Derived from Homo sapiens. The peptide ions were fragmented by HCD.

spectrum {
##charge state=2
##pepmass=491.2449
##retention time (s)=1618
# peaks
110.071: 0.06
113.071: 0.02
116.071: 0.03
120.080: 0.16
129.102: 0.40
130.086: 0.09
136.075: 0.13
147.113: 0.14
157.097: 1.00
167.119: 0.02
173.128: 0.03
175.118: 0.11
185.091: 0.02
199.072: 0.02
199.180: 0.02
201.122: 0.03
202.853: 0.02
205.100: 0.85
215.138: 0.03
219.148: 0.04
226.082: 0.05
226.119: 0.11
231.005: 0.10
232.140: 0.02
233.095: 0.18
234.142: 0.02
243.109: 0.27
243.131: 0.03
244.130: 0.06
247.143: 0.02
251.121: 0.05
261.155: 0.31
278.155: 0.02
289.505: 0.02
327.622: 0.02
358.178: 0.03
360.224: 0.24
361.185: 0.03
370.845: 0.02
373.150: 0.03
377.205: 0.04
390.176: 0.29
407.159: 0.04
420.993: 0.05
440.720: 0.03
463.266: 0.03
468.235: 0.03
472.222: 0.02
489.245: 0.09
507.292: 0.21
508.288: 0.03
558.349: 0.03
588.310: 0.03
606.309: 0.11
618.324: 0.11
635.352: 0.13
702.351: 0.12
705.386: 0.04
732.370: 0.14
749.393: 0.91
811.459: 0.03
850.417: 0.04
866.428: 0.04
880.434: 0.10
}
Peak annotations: 147.113: y1 | 261.155: y2 | 360.224: y3 | 507.292: y4 | 635.352: y5 | 749.393: y6 | 880.434: y7 | 440.720: y7(2+) | 233.095: b2 | 129.102: y1-18 | 130.086: y1-17 | 244.130: y2-17 | 618.324: y5-17 | 732.370: y6-17 | 205.100: a2 | 219.148: FV-28 internal | 243.109: NQ internal | 247.143: FV internal | 361.185: FVN internal | 390.176: NQF internal | 489.245: NQFV internal | 120.080: imm F
Proposed sequence: TMNQFVNK
Confidence: confident
Mods: none | Matched intensity: 63% | Residues the ladder does not order: none